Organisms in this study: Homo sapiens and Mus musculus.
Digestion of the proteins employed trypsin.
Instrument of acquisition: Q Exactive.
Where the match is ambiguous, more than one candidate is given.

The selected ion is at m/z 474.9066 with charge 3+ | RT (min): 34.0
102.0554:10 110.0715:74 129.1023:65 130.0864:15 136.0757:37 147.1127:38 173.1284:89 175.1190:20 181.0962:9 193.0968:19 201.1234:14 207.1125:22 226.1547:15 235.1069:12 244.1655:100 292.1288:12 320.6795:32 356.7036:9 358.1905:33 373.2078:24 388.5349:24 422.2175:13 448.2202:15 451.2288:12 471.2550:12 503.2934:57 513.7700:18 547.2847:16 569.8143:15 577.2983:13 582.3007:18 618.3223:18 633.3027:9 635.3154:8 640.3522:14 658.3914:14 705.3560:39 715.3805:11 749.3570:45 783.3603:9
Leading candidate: ASTHDSLAHGASLR (strong)
Modifications: none; Formula: C58H95N21O21; Calculated monoisotopic mass: 1421.7011 Da; Error: -2.2 ppm; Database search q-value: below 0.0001; Protein match: Spermatogenesis-associated protein 2 (SPATA2, Q9UM82); Species: Homo sapiens; Stretches of unproven order: D5-A8, G10-L13
Peaks accounted for:
102.0554 10 unassigned
110.0715 74 imm. H
129.1023 65 unassigned
130.0864 15 unassigned
136.0757 37 unassigned
147.1127 38 unassigned
173.1284 89 unassigned
175.1190 20 y(1)+
181.0962 9 unassigned
193.0968 19 unassigned
201.1234 14 unassigned
207.1125 22 unassigned
226.1547 15 unassigned
235.1069 12 unassigned
244.1655 100 unassigned
292.1288 12 unassigned
320.6795 32 y(6)++
356.7036 9 unassigned
358.1905 33 unassigned
373.2078 24 unassigned
388.5349 24 y(11)+++
422.2175 13 y(12)+++
448.2202 15 unassigned
451.2288 12 y(13)+++
471.2550 12 unassigned
503.2934 57 y(5)+
513.7700 18 y(10)++
547.2847 16 unassigned
569.8143 15 unassigned
577.2983 13 unassigned
582.3007 18 y(11)++
618.3223 18 unassigned
633.3027 9 unassigned
635.3154 8 unassigned
640.3522 14 y(6)+
658.3914 14 unassigned
705.3560 39 unassigned
715.3805 11 unassigned
749.3570 45 unassigned
783.3603 9 b(8)+